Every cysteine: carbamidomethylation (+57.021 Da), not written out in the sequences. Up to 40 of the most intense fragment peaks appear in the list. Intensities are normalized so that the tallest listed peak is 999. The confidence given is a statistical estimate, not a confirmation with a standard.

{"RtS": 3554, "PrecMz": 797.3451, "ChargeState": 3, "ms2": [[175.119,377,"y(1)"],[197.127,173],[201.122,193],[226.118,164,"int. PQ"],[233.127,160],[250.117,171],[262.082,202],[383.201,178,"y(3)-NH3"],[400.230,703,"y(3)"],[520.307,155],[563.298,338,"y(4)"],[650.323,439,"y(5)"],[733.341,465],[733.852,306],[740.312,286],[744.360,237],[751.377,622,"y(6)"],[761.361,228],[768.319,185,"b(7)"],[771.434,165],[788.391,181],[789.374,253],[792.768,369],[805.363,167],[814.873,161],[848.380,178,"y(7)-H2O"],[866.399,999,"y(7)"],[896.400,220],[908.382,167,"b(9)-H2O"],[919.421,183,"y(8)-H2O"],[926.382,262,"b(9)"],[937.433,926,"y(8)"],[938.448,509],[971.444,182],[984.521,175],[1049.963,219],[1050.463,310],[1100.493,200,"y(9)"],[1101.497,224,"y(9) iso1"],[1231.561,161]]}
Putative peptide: TPDYAGYTGYSNYADTSYPQR
Reliability: 99%
PTMs: none | Precursor error: -0.0 ppm | Explained intensity: 52% | Cleavages seen: 10 of 20 | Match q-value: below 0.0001 | Order not fixed by the main ion series: T1-Y7, T8-G9, Y10-N12, P19-Q20

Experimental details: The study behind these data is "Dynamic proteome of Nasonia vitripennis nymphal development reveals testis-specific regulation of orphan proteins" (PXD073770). The sample analysed here came from Nasonia vitripennis. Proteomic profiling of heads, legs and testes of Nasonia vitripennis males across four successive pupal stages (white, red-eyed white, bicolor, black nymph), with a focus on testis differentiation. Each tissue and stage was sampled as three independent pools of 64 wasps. Digestion enzyme: trypsin. Instrument for these spectra: Q Exactive HF.